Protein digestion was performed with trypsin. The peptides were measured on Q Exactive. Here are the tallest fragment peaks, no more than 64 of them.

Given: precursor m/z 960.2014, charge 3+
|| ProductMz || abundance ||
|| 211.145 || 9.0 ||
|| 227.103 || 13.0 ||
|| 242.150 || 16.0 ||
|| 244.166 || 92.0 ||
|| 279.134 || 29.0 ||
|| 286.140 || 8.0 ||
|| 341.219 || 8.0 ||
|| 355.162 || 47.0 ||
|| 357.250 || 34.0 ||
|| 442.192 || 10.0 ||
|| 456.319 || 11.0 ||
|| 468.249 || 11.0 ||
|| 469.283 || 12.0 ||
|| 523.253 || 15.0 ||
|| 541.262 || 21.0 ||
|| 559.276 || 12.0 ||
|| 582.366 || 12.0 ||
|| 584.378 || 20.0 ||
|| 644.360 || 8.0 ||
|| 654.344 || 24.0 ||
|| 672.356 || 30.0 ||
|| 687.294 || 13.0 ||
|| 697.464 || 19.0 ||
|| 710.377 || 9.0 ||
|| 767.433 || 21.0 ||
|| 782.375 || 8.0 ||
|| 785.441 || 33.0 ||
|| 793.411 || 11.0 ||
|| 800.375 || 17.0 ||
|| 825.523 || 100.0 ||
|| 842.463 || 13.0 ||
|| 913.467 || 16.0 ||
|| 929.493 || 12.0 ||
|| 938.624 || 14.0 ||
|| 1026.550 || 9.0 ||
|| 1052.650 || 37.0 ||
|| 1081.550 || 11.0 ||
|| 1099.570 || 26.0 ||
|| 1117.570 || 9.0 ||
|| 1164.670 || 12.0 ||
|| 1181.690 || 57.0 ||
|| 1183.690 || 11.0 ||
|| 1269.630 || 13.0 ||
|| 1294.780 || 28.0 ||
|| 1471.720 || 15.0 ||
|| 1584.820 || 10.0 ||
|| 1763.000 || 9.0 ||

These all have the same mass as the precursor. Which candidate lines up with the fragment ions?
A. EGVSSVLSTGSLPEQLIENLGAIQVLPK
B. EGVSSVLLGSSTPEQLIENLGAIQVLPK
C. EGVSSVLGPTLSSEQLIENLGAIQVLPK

Answer B: EGVSSVLLGSSTPEQLIENLGAIQVLPK. Count of matched b and y ions: 15 for A, 18 for B and 14 for C.

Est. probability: 0.99
Annotated peaks: 825.523 is y8; 244.166 is y2; 1181.690 is y11; 355.162 is b4-H2O; 1052.650 is y10; 357.250 is y3; 785.441 is b8; 672.356 is b7; 1294.780 is y12; 1099.570 is b12-H2O; 654.344 is b7-H2O; 541.262 is b6-H2O; 767.433 is b8-H2O; 584.378 is y5; 697.464 is y6; 242.150 is int QL; 1471.720 is b15; 227.103 is int PE; 842.463 is b9; 559.276 is b6; 929.493 is b10; 1164.670 is y11-NH3; 456.319 is y4; 468.249 is int PEQL; 442.192 is b5-H2O; 1584.820 is b16; 211.145 is int LP; 710.377 is int PEQLIE; 1117.570 is b12; 286.140 is b3; 341.219 is int IQV; 644.360 is a7